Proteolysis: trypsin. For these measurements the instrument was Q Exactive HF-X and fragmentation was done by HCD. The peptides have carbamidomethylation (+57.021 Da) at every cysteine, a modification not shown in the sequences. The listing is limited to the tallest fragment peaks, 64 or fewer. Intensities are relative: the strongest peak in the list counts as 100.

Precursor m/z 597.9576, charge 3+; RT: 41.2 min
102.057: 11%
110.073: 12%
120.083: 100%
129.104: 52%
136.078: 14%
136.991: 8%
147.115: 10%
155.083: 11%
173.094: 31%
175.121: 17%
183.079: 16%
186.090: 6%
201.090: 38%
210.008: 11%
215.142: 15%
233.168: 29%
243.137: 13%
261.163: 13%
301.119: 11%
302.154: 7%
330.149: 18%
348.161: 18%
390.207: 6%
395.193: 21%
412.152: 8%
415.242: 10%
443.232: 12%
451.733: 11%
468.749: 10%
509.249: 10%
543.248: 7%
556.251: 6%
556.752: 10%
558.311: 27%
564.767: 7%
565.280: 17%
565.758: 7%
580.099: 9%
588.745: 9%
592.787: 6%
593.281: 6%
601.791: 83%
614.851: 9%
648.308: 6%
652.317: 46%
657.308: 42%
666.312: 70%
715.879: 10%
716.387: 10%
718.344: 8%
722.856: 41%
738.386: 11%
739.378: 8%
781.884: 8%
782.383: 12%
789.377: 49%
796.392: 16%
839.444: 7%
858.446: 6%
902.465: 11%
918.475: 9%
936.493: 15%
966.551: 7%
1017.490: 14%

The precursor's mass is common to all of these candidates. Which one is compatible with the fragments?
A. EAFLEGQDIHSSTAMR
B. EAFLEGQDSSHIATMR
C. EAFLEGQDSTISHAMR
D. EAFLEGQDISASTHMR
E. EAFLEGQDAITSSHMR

A, which is EAFLEGQDIHSSTAMR.

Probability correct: 99%
Peak assignments: 102.057 = a1; 110.073 = imm(H); 120.083 = imm(F); 173.094 = a2; 175.121 = y1; 183.079 = b2-H2O; 186.090 = int(GQ); 201.090 = b2; 215.142 = int(LE-CO); 233.168 = int(FL-CO); 243.137 = int(LE); 261.163 = int(FL); 301.119 = int(GQD); 330.149 = b3-H2O; 348.161 = b3; 390.207 = int(FLE); 395.193 = y7++; 443.232 = b4-H2O; 451.733 = y8++; 509.249 = y9++; 564.767 = y10-NH3++; 565.280 = y5; 592.787 = y11-H2O++; 593.281 = y11-NH3++; 601.791 = y11++; 652.317 = y6; 657.308 = y12-H2O++; 666.312 = y12++; 722.856 = y13++; 789.377 = y7; 796.392 = y14++; 902.465 = y8; 1017.490 = y9